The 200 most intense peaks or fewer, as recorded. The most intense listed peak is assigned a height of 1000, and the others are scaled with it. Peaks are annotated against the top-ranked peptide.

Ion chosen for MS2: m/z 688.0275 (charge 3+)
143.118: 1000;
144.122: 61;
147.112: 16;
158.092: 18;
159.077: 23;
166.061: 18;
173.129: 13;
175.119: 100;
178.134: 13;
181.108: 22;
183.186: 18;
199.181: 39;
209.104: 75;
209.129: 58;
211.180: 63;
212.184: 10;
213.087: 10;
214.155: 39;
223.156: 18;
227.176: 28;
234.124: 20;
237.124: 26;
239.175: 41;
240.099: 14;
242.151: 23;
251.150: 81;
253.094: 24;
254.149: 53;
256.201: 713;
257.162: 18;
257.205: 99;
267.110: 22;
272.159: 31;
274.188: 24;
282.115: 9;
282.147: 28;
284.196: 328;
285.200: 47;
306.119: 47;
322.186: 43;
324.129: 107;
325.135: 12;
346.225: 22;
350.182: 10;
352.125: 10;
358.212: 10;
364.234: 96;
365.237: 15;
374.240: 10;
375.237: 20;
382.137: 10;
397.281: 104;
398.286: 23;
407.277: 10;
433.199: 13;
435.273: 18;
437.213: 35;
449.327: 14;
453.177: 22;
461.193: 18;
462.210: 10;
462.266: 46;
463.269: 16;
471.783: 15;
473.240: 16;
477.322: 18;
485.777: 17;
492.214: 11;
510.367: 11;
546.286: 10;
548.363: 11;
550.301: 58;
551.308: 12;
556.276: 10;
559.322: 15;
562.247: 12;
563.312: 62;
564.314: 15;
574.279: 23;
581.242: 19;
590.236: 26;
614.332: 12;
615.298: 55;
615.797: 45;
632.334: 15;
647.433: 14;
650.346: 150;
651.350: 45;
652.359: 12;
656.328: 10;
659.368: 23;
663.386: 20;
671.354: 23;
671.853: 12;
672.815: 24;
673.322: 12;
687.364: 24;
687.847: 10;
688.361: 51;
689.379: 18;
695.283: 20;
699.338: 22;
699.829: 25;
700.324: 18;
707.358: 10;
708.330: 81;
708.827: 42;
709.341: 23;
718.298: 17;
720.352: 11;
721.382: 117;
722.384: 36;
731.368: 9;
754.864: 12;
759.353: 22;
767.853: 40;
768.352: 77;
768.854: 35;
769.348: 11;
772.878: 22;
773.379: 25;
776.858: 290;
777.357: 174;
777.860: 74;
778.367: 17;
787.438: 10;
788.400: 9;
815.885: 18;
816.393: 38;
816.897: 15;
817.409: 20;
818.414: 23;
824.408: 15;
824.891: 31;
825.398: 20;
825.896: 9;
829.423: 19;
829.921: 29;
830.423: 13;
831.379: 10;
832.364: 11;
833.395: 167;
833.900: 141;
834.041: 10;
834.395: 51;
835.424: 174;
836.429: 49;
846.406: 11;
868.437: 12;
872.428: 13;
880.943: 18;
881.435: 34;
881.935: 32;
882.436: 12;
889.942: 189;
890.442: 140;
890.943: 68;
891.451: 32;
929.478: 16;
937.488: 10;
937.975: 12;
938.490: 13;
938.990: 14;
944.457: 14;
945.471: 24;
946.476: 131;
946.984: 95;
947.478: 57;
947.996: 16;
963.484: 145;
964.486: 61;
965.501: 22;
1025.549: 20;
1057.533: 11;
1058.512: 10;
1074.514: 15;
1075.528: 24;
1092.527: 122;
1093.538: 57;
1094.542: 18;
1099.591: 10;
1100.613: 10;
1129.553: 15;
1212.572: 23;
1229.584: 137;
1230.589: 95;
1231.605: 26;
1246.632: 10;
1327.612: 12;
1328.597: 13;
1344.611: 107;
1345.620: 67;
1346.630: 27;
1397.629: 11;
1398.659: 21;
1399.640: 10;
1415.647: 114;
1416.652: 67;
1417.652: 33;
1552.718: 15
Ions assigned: y1 +R = 175.119, y2 +V = 274.188, y3 +T = 375.237, y4 +S = 462.266, y5 +T = 563.312, y6 +S = 650.346, y7 +A = 721.382, y8 +N = 835.424, y9 +Q = 963.484, y10 +E = 1092.527, y11 +H = 1229.584, y11^2+ = 615.298, y12 +D = 1344.611, y12^2+ = 672.815, y13 +A = 1415.647, y13^2+ = 708.330, y14 +H = 1552.718, y14^2+ = 776.858, y15^2+ +L = 833.395, y16^2+ +I = 889.942, y17^2+ +L = 946.476, b2 +[+57.0215]-IL = 284.196, b3 +I = 397.281, b4 +L = 510.367, b8^2+ = 485.777, b9 +E = 1099.591, b9^2+ = 550.301, b10^2+ +Q = 614.332, b11^2+ +N = 671.354, y1-NH3 = 158.092, y2-NH3 = 257.162, y3-NH3 = 358.212, y5-NH3 = 546.286, y6-H2O = 632.334, y8-H2O = 817.409, y9-H2O = 945.471, y9-H2O^2+ = 473.240, y10-H2O = 1074.514, y11-NH3 = 1212.572, y13-H2O = 1397.629, y14-H2O^2+ = 767.853, y14-NH3^2+ = 768.352, y15-NH3^2+ = 824.891, y16-H2O^2+ = 880.943, y16-NH3^2+ = 881.435, y17-H2O^2+ = 937.488, y17-NH3^2+ = 937.975, a1 = 143.118, a2 = 256.201, int. AS = 159.077, int. HA-CO = 181.108, int. LI-CO = 199.181, int. HA = 209.104, int. LH-CO = 223.156, int. LI = 227.176, int. LH = 251.150, int. DH = 253.094, int. HE = 267.110, int. LHA = 322.186, int. HAD = 324.129, int. ILH = 364.234, int. DHE = 382.137, int. ILHA = 435.273, int. LHAD = 437.213, a1 M+1 = 144.122, a2 M+1 = 257.205, b2 M+1 = 285.200, int. HAD M+1 = 325.135, int. ILH M+1 = 365.237, b3 M+1 = 398.286, y4 M+1 = 463.269, y5 M+1 = 564.314, y11^2+ M+1 = 615.797, y6 M+1 = 651.350, y6 M+2 = 652.359, b11^2+ M+1 = 671.853, y12^2+ M+1 = 673.322, y13^2+ M+1 = 708.827, y7 M+1 = 722.384, y14-NH3^2+ M+1 = 768.854, y14^2+ M+1 = 777.357, y14^2+ M+2 = 777.860, y14^2+ M+3 = 778.367, y15-NH3^2+ M+1 = 825.398, y15-NH3^2+ M+2 = 825.896, y15^2+ M+1 = 833.900, y15^2+ M+2 = 834.395, y8 M+1 = 836.429, y16-NH3^2+ M+1 = 881.935, y16-NH3^2+ M+2 = 882.436, y16^2+ M+1 = 890.442, y16^2+ M+2 = 890.943, y16^2+ M+3 = 891.451, y17^2+ M+1 = 946.984, y17^2+ M+2 = 947.478, y9 M+1 = 964.486, y10 M+1 = 1093.538, y10 M+2 = 1094.542, y11 M+1 = 1230.589, y12 M+1 = 1345.620, y12 M+2 = 1346.630, y13 M+1 = 1416.652, y13 M+2 = 1417.652
Putative peptide: [+57.0215]-ILILHADHEQNASTSTVR - more likely than not

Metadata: Derived from Escherichia coli. Cleavage enzyme: trypsin. The mass spectrometer used was Q Exactive, with HCD as the fragmentation method.